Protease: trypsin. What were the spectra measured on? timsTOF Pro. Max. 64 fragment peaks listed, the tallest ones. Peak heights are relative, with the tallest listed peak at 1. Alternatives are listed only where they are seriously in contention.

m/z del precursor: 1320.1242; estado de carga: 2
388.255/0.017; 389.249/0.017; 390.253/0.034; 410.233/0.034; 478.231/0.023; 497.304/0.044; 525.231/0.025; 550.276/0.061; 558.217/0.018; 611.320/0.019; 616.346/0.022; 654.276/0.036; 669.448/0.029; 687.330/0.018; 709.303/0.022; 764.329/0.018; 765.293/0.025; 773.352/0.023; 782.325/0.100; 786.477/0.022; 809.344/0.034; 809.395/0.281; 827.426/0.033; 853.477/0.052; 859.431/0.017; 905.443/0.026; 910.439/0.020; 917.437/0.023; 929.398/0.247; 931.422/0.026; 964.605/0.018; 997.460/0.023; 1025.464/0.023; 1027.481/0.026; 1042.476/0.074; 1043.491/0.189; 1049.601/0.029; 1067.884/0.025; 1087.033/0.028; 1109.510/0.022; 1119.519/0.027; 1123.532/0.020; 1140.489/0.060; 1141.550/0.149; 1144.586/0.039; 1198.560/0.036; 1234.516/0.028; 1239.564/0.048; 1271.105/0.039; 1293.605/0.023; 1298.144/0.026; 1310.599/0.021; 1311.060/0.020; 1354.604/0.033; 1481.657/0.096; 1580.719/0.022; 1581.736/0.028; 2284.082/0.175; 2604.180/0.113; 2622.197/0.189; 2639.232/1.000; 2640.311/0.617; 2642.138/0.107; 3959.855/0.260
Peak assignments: y3 (389.249) | b6-NH3 (525.231) | b7-NH3 (654.276) | b8-NH3 (782.325) | y6 (809.395) | y7 (910.439) | b9-NH3 (929.398) | y8 (1025.464) | b10-NH3 (1042.476) | y9 (1140.489) | b11-NH3 (1141.550) | b12-NH3 (1198.560) | y10 (1239.564) | y13 (1481.657) | y14 (1580.719) | y14 13C (1581.736) | prec (2639.232)
Matches:
  QLDAGGEQFIVGANVDDTPYC[Carbamidomethyl]LTR	90%
Modified residues: carbamidomethylation on C21
Chemical formula: C113H175N31O40S
Mass error: +0.2 ppm
Matched intensity: 45%
Cleavages seen: 8 of 23
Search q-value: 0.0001
Order not fixed by the main ion series: Q1-I10, G12-N14, P19-C21, L22-R24